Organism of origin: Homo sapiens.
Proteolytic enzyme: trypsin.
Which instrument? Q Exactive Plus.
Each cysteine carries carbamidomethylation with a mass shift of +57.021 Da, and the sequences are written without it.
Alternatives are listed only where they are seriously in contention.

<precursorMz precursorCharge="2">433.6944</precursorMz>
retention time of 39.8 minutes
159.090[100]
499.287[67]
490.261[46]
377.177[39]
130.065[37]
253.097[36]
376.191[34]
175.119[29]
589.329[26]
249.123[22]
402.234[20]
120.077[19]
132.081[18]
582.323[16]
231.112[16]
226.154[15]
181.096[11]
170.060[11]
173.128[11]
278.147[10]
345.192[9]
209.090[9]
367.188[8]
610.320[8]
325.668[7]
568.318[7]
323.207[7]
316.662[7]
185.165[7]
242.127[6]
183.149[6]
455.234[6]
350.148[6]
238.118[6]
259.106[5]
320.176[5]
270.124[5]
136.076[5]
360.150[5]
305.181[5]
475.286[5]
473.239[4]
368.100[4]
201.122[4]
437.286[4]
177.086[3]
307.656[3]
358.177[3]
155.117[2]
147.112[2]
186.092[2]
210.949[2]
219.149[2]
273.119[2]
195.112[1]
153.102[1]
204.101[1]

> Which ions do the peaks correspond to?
{"W immonium": 159.090, "y5": 499.287, "y4": 402.234, "y6-H3PO4": 582.323, "int PPK": 323.207, "b2-H3PO4": 270.124, "y3": 305.181, "b2": 368.100, "y2": 177.086}

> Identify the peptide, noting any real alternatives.
WT[Phospho]PPKGT (high)

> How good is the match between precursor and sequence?
m/z (calc) = 433.6940; error = +0.8 ppm.